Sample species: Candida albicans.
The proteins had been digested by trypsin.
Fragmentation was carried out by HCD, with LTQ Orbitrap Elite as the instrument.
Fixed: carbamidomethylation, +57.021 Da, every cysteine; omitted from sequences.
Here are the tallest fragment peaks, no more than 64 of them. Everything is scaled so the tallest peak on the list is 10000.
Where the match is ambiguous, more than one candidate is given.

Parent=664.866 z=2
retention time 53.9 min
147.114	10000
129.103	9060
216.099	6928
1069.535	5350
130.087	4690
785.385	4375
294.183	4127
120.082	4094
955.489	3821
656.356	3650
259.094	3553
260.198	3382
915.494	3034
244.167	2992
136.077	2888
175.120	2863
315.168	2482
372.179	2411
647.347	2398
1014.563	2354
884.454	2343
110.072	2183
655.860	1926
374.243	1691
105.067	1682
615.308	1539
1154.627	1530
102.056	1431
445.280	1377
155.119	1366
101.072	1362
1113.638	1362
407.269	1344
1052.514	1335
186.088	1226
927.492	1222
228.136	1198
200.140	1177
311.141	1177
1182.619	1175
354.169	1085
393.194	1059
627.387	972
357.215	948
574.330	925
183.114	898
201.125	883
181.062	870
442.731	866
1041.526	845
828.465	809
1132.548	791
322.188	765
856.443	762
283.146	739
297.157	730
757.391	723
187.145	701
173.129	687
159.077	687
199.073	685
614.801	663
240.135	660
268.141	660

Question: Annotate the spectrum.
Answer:
147.114,y_1 +K
260.198,y_2 +L
374.243,y_3 +N
445.280,y_4 +A
785.385,b_6
393.194,b_6^2+
884.454,b_7 +V
442.731,b_7^2+
955.489,b_8 +A
1069.535,b_9 +N
1182.619,b_10 +L
129.103,y_1-H2O
130.087,y_1-NH3
357.215,y_3-NH3
268.141,b_2-NH3
1052.514,b_9-NH3
101.072,a_1
757.391,a_6
927.492,a_8
1154.627,a_10
655.860,precursor-H2O^2+
656.356,precursor-NH3^2+
354.169,int(LEE-H2O)
372.179,int(LEE)
102.056,immonium E

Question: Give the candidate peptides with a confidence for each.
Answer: QRLEEEVANLK - secure, 99%

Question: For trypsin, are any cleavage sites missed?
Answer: No cut occurred after R2, so the count is 1.

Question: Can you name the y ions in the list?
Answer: y1, y2, y3 and y4.